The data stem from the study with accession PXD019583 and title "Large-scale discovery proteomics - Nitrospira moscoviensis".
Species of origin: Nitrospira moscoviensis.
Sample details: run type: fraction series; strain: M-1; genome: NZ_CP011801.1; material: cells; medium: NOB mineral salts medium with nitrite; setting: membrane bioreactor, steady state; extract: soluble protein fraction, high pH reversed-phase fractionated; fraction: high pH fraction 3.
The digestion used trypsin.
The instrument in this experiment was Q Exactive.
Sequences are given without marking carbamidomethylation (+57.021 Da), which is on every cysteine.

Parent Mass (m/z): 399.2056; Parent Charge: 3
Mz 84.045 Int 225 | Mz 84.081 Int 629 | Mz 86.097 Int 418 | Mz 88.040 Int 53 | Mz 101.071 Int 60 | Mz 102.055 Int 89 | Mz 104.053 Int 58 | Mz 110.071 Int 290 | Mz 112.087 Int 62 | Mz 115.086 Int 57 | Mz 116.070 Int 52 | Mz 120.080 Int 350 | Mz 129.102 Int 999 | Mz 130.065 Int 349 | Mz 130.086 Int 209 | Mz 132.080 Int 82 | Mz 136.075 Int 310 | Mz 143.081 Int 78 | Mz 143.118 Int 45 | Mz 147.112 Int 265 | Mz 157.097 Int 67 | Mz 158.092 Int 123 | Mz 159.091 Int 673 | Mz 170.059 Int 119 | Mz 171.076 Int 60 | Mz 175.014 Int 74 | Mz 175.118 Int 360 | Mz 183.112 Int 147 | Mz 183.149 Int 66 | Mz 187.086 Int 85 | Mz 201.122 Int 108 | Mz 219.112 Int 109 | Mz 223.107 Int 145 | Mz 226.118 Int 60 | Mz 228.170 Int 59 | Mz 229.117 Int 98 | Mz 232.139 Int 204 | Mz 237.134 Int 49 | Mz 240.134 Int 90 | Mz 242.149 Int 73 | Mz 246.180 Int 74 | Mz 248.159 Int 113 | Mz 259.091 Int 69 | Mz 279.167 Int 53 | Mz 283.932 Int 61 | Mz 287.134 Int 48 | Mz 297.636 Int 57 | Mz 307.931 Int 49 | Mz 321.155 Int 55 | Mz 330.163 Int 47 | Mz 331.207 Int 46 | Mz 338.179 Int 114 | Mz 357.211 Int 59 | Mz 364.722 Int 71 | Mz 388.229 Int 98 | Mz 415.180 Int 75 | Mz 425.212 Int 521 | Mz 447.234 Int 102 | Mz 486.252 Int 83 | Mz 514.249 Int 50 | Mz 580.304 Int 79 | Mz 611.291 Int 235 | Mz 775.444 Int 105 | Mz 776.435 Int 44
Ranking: {"VKEEVWSYR": "98%"}
Modified residues: none
Elemental formula: C55H82N14O16
Calculated mass: 1194.6033 Da
Matched intensity: 37%
Neutral mass: 1194.595 Da
Assigned peaks: 84.045 -> immonium E-H2O | 84.081 -> immonium K-NH3 | 102.055 -> immonium E | 112.087 -> immonium R-NH3 | 136.075 -> immonium Y | 158.092 -> y1-NH3 | 159.091 -> immonium W | 175.118 -> y1 | 228.170 -> b2 | 297.636 -> y4-NH3^2+ | 321.155 -> y2-NH3 | 338.179 -> y2 | 357.211 -> b3 | 425.212 -> y3 | 486.252 -> b4 | 611.291 -> y4